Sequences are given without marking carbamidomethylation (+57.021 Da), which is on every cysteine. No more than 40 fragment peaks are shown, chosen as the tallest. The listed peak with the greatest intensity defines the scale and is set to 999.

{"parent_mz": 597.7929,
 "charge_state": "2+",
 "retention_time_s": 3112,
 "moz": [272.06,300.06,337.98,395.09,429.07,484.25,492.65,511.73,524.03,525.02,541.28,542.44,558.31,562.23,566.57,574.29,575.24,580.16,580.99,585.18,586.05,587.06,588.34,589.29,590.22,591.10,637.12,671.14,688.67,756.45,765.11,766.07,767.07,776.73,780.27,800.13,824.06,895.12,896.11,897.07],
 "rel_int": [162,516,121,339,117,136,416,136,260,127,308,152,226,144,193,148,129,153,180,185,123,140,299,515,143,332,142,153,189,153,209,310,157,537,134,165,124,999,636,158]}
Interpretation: IWEELEGYR
Chance of being right: 0.99
Modified residues: none | Explained intensity: 45% | Bonds covered: 7 of 8 | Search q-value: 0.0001 | Residues whose order the peaks leave open: Y8-R9
Matched peaks: 337.98: y2, 395.09: y3, 524.03: y4, 637.12: y5, 766.07: y6, 895.12: y7, 541.28: y8^2+, 300.06: b2, 429.07: b3, 671.14: b5, 800.13: b6, 272.06: a2, 767.07: y6 isotope, 896.11: y7 isotope

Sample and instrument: Digest: trypsin. Fragmentation by CID. Fragment m/z values are accurate only to about 0.5.